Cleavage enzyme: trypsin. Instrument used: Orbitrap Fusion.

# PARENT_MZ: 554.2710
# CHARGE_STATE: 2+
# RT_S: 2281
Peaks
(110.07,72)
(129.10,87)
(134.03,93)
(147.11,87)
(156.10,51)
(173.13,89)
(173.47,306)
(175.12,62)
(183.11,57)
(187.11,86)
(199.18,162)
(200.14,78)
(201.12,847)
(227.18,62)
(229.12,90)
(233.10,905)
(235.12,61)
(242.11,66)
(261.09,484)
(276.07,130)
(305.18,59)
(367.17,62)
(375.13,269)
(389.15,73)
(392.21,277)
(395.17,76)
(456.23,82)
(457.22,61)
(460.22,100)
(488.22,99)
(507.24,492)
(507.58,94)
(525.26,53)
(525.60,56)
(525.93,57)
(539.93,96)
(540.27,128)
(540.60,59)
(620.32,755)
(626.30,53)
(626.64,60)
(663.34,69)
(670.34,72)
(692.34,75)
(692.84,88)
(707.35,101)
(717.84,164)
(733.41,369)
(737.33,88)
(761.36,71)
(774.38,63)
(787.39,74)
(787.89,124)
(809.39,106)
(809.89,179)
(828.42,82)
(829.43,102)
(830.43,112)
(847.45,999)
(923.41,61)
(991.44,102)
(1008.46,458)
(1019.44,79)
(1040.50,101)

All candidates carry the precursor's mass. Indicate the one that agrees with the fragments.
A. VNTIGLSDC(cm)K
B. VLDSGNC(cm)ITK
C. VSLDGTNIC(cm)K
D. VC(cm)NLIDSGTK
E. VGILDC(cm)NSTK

The answer is VC(cm)NLIDSGTK, option D.

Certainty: confident, 99%
Labelled peaks:
147.11	y1
305.18	y3
392.21	y4
507.24	y5
620.32	y6
733.41	y7
847.45	y8
1008.46	y9
261.09	b2
375.13	b3
488.22	b4
129.10	y1-18
830.43	y8-17
991.44	y9-17
233.10	a2
460.22	a4
199.18	int. LI-28
201.12	int. ID-28
227.18	int. LI
229.12	int. ID
276.07	int. C(cm)N
389.15	int. C(cm)NL